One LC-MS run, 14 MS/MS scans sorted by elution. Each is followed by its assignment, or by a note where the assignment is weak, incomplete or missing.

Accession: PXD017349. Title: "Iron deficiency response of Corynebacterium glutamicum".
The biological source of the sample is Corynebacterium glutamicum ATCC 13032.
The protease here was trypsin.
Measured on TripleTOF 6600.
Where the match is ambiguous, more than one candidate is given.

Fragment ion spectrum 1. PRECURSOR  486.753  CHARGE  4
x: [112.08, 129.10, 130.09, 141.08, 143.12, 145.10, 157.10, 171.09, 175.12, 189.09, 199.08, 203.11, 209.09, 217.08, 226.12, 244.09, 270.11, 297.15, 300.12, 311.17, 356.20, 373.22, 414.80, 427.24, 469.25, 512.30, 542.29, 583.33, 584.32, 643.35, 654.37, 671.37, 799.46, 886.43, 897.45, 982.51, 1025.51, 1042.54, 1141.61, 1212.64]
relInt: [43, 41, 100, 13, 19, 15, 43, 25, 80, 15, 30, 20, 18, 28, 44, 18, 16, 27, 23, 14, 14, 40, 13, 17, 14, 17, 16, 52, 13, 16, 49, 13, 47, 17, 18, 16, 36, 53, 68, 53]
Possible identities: {"TTDTANKAVGADQAARPTR": "probable"}
Elemental formula: C78H134N28O30; Matched intensity: 59%; From protein: Alanine aminotransferase (cgR_2734, A0AB72VE38); Residues: 11-29
Identified fragments: int(VG-CO) = 129.10, int(VG) = 157.10, y1 = 175.12, int(TD-CO) = 189.09, b2 = 203.11, int(TD) = 217.08, int(DQ) = 244.09, b3-H2O = 300.12, y3-NH3 = 356.20, y3 = 373.22, y4-NH3 = 512.30, y5-NH3 = 583.33, y6-NH3 = 654.37, y7 = 799.46, y8-NH3 = 897.45, y10-NH3 = 1025.51, y10 = 1042.54, y11 = 1141.61, y12 = 1212.64

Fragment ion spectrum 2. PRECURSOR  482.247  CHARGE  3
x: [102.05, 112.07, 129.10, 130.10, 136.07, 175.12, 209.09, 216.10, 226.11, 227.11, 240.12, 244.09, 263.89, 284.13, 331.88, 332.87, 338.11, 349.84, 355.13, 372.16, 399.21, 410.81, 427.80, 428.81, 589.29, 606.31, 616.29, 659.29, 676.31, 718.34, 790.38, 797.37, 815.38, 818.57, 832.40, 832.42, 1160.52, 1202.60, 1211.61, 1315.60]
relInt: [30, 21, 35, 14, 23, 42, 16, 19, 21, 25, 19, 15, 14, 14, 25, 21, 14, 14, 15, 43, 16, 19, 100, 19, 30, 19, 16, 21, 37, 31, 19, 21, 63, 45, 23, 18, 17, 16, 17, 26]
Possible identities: {"KNEQLPEGMSRR": "probable"}
Elemental formula: C58H101N21O20S; Matched intensity: 26%; From protein: DUF5926 domain-containing protein (Cgl2906, Q8NLN4); Residues: 9-20
Identified fragments: imm. E = 102.05, y1 = 175.12, int(PEG) = 284.13, y5-NH3 = 589.29, y5 = 606.31, y6-NH3 = 718.34, y7-NH3 = 815.38, y7 = 832.40, y10 = 1202.60

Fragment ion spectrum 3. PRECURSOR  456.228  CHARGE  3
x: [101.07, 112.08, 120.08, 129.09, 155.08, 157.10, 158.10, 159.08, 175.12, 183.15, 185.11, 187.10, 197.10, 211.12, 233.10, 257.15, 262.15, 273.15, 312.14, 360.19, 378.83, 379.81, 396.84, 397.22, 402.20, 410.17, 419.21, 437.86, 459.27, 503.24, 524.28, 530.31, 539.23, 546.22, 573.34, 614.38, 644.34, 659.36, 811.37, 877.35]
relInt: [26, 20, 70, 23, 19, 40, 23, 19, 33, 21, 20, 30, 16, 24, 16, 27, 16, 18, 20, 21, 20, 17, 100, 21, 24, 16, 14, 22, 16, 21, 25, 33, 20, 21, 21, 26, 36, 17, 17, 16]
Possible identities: {"FFDVAQEGAQVR": "probable"}
Elemental formula: C61H91N17O19; Matched intensity: 19%; From protein: SIS domain-containing protein (Cgl0747, Q8NSC9); Residues: 21-32
Identified fragments: imm. Q = 101.07, imm. F = 120.08, y1 = 175.12, b3 = 410.17, y5 = 530.31, y6 = 659.36

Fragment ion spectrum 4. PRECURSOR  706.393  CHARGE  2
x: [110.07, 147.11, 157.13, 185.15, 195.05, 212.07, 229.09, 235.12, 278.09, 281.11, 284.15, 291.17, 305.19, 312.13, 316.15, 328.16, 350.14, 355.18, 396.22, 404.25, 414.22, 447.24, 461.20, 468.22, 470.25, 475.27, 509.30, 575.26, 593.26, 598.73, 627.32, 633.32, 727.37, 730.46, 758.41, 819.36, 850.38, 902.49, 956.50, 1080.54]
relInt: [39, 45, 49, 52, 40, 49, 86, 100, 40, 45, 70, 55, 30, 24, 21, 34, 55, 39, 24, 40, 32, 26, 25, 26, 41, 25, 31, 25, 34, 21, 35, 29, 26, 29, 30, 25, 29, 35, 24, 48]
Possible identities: {"VLEDPQGLIAAGTK": "uncertain"}
Identified fragments: y1 = 147.11, y3 = 305.19, y8 = 730.46

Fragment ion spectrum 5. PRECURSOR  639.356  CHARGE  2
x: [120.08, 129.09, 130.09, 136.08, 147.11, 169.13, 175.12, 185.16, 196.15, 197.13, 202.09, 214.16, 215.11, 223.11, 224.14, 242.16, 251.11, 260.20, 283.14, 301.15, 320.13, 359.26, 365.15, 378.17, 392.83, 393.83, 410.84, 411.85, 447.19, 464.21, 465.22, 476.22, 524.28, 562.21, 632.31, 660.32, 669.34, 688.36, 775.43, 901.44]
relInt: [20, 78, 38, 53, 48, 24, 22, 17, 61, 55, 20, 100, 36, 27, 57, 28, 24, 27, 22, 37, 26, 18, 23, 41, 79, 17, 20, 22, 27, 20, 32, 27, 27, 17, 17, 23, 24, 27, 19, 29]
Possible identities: {"QIVNSYVDVIK": "probable"}
Elemental formula: C58H96N14O18; Matched intensity: 33%; From protein: non-specific protein-tyrosine kinase (Cgl0344, Q8NTG3); Residues: 68-78
Identified fragments: y1-NH3 = 130.09, imm. Y = 136.08, y1 = 147.11, a2 = 214.16, b2-H2O = 224.14, y2 = 260.20, y3 = 359.26, int(YVD) = 378.17, b5-H2O = 524.28, b8-H2O = 901.44

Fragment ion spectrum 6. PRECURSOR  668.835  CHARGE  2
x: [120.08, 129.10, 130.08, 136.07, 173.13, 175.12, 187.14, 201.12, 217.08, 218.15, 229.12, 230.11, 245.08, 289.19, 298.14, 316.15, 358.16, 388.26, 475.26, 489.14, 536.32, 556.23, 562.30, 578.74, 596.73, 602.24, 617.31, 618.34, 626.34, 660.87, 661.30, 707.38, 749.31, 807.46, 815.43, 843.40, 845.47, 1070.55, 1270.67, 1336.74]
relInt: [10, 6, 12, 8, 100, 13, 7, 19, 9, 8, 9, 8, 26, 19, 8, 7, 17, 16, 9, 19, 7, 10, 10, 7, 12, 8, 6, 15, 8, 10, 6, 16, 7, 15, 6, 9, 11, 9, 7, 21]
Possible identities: {"SLDEDELFVAAK": "probable"}
Elemental formula: C59H93N13O22; Matched intensity: 43%; From protein: Pyridoxal 5'-phosphate synthase subunit PdxS (pdxS, P82134); Residues: 199-210
Identified fragments: imm. F = 120.08, y1-H2O = 129.10, a2 = 173.13, b2 = 201.12, y2 = 218.15, y3 = 289.19, b3-H2O = 298.14, b3 = 316.15, int(LDE) = 358.16, y4 = 388.26, int(DEDE) = 489.14

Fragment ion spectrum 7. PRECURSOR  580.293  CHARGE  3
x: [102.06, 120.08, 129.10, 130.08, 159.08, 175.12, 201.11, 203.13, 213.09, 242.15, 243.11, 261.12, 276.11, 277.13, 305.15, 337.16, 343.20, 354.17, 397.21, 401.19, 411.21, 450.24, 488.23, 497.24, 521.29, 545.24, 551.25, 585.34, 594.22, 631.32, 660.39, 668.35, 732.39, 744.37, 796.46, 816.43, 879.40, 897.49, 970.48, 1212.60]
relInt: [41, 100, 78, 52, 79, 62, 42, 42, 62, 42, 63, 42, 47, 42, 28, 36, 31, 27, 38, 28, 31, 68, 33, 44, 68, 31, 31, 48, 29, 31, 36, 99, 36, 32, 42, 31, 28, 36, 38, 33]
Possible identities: {"GELNLGEETKFAGAFR": "probable"}
Elemental formula: C77H119N21O25; Matched intensity: 32%; From protein: DUF5926 domain-containing protein (Cgl2906, Q8NLN4); Residues: 231-246
Identified fragments: imm. E = 102.06, imm. F = 120.08, y1 = 175.12, y4 = 450.24, int(EETK) = 488.23, y5 = 521.29, y6 = 668.35, y7 = 796.46, y8 = 897.49, y11 = 1212.60

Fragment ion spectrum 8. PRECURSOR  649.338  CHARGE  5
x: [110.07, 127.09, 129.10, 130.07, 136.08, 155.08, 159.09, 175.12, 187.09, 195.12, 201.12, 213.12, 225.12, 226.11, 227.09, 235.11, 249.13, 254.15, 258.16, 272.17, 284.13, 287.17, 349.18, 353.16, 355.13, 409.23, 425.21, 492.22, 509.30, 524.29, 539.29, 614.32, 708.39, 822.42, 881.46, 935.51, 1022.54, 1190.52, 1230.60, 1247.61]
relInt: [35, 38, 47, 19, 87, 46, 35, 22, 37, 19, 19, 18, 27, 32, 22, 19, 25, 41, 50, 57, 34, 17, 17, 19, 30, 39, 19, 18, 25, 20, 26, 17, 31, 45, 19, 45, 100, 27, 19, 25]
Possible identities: {"VWEENKLPEGSVIYPGVVSHSINAVEHPR": "probable"}
Elemental formula: C146H224N40O44; Matched intensity: 50%; From protein: Methionine synthase II (Cobalamin-independent) (Cgl2129, Q8NNQ9); Residues: 319-347
Identified fragments: imm. H = 110.07, imm. Y = 136.08, imm. W = 159.09, y1 = 175.12, int(SI) = 201.12, y5+++ = 213.12, int(PGV) = 254.15, a2 = 258.16, y2 = 272.17, y3 = 409.23, y6 = 708.39, y7 = 822.42, y16++ = 881.46, y8 = 935.51, y9 = 1022.54

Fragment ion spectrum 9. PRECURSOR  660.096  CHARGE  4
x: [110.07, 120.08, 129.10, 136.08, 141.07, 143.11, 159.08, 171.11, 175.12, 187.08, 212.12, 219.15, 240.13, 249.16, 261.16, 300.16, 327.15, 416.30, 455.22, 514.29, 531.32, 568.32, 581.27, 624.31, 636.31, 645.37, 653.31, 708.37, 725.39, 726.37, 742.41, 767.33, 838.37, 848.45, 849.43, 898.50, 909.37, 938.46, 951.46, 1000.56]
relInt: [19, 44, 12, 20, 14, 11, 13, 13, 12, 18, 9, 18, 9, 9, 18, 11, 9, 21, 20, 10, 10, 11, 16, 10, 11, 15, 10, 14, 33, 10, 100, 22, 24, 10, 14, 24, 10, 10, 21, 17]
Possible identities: {"ADLFVALDSGHAGELAATGVPNDKIR": "uncertain"}
Identified fragments: imm. H = 110.07, imm. F = 120.08, a2 = 159.08, y1 = 175.12, int(LF) = 261.16, y3 = 416.30, int(PNDK) = 455.22, y4-NH3 = 514.29, y4 = 531.32, y5 = 645.37, y6-NH3 = 725.39, y6 = 742.41, y8 = 898.50

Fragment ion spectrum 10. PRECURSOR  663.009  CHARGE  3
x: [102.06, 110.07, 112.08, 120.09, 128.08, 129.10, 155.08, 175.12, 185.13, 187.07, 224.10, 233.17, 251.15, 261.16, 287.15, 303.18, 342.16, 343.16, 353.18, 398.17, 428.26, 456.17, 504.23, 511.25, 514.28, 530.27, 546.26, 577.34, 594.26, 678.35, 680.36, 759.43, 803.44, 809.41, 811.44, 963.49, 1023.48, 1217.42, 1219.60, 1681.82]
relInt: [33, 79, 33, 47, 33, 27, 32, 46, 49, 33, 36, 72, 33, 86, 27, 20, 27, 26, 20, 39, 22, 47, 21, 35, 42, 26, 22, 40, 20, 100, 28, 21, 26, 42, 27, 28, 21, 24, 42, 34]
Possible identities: {"LVQTGELPGEGDIFNIER": "uncertain"}
Identified fragments: imm. E = 102.06, y1 = 175.12, y5 = 678.35, y12++ = 680.36, y8 = 963.49

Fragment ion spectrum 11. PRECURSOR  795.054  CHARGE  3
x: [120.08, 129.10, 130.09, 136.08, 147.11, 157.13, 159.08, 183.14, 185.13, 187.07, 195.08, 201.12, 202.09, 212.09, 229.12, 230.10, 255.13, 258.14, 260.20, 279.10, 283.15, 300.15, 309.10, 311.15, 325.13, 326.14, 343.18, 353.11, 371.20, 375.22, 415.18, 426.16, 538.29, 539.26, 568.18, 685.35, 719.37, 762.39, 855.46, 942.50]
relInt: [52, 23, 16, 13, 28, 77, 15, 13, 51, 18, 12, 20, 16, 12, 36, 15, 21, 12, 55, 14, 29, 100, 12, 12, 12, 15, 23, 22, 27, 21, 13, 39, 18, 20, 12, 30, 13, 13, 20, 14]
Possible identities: {"ALDALDNGTLNDNNSGLFYDLK": "probable"}
Elemental formula: C103H159N27O38; Matched intensity: 74%; From protein: Alpha-1,4 glucan phosphorylase (Cgl1308, Q8NQW4); Residues: 708-729
Identified fragments: imm. F = 120.08, y1-H2O = 129.10, y1-NH3 = 130.09, imm. Y = 136.08, y1 = 147.11, a2 = 157.13, int(GT) = 159.08, b2 = 185.13, int(DA) = 187.07, int(LD-CO) = 201.12, int(LD) = 229.12, y2 = 260.20, int(YD) = 279.10, b3 = 300.15, y5++ = 343.18, b4 = 371.20, y3 = 375.22, int(DALD) = 415.18, int(FYD) = 426.16, y4 = 538.29, y5 = 685.35, y7 = 855.46, y8 = 942.50

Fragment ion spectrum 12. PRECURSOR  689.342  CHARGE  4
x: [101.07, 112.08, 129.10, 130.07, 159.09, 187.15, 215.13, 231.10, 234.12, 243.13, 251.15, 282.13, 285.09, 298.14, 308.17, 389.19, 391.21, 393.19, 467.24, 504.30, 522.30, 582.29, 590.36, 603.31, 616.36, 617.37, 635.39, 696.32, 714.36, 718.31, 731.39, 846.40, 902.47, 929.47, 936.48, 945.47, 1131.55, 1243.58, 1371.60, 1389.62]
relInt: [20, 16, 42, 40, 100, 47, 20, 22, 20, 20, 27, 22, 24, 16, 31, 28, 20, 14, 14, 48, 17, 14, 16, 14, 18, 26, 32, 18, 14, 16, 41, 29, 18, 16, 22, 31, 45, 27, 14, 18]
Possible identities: {"LHGLTLWDSQTIEEWVDDRAAGNK": "probable"}
Elemental formula: C121H184N34O40; Matched intensity: 58%; From protein: Uncharacterized protein (Cgl2418, Q8NMZ5); Residues: 47-70
Identified fragments: imm. Q = 101.07, y1-H2O = 129.10, imm. W = 159.09, b2 = 251.15, b3 = 308.17, b5-H2O = 504.30, b5 = 522.30, y6 = 616.36, b6-H2O = 617.37, b6 = 635.39, y7-NH3 = 714.36, y7 = 731.39, y8 = 846.40, b8 = 936.48, y9 = 945.47, y10 = 1131.55, y11-NH3 = 1243.58, y12-H2O = 1371.60, y12 = 1389.62

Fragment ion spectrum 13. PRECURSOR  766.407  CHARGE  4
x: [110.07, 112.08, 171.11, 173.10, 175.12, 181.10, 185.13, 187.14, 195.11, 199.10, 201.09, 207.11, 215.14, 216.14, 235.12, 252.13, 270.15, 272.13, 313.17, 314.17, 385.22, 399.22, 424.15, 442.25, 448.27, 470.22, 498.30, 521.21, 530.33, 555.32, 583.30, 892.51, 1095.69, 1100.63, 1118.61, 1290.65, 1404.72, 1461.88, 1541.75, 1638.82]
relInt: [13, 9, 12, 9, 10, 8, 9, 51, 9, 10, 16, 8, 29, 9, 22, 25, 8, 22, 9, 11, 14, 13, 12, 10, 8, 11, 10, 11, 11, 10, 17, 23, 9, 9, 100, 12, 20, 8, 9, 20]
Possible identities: {"TLAPTAEALILASATPHNGDPESFKEILR": "probable"}
Elemental formula: C136H220N36O44; Matched intensity: 61%; From protein: Superfamily II DNA/RNA helicases, SNF2 family (Cgl0739, Q8NSD7); Residues: 263-291
Identified fragments: imm. H = 110.07, y1 = 175.12, a2 = 187.14, int(AE) = 201.09, b2 = 215.14, int(PH) = 235.12, int(EAL) = 314.17, int(HNGD) = 424.15, int(PTAEA) = 470.22, y4 = 530.33, b6 = 555.32, y7 = 892.51, y9-H2O = 1100.63, y9 = 1118.61, y11 = 1290.65, y12 = 1404.72, y13 = 1541.75, y14 = 1638.82

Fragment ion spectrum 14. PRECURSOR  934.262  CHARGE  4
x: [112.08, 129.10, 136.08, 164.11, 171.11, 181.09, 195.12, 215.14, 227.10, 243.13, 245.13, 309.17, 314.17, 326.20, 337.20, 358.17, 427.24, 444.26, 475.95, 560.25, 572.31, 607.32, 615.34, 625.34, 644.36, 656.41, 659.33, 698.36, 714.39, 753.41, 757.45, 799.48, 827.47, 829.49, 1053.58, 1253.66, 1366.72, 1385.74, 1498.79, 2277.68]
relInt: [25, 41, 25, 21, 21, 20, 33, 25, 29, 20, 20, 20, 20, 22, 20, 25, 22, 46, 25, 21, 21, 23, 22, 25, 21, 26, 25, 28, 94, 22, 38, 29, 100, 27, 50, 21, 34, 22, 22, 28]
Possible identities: {"VRPDFVIPEIEALATDELVKIEEEGLATIVPTAR": "probable"}
Elemental formula: C168H277N41O54; Matched intensity: 43%; From protein: Formate-dependent phosphoribosylglycinamide formyltransferase (purT, Q8NM23); Residues: 77-110
Identified fragments: int(IEA) = 314.17, y4 = 444.26, int(PDFVI) = 572.31, y6 = 656.41, b6 = 714.39, y7 = 757.45, a7 = 799.48, b7 = 827.47, b9 = 1053.58, b12 = 1366.72, y13 = 1385.74, y14 = 1498.79